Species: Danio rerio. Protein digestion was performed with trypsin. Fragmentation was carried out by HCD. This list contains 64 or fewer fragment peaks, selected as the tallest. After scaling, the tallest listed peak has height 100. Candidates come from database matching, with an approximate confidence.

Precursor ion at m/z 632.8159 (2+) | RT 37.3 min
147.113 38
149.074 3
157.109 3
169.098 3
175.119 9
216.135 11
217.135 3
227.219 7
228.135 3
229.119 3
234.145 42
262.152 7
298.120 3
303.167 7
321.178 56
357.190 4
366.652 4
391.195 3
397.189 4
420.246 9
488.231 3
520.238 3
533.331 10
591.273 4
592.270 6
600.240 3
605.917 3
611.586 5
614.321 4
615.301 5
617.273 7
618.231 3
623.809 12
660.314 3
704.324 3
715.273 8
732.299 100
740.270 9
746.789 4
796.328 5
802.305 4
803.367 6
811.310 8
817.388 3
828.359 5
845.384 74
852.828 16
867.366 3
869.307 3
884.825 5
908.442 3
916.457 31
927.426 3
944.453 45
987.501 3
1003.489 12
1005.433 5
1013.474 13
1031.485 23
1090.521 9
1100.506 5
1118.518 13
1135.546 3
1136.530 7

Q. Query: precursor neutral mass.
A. A neutral mass of 1263.617 Da follows from (m/z − 1.00728) × 2.

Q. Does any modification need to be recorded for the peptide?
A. No modifications to list.

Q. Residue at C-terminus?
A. Lysine, symbol K.

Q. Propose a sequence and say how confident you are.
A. RAEMEDLVSSK 99%

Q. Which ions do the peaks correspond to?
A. 147.113 -> y1; 216.135 -> y2-18; 229.119 -> DL internal; 234.145 -> y2; 303.167 -> y3-18; 321.178 -> y3; 357.190 -> b3; 366.652 -> b6^2; 420.246 -> y4; 488.231 -> b4; 533.331 -> y5; 600.240 -> b5-17; 617.273 -> b5; 623.809 -> precursor-18^2; 715.273 -> b6-17; 732.299 -> b6; 817.388 -> a7; 828.359 -> b7-17; 845.384 -> b7; 908.442 -> y8; 916.457 -> a8; 927.426 -> b8-17; 944.453 -> b8; 1003.489 -> a9; 1013.474 -> b9-18; 1031.485 -> b9; 1090.521 -> y10-18; 1100.506 -> b10-18; 1118.518 -> b10

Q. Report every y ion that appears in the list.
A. y1, y2, y3, y4, y5 and y8.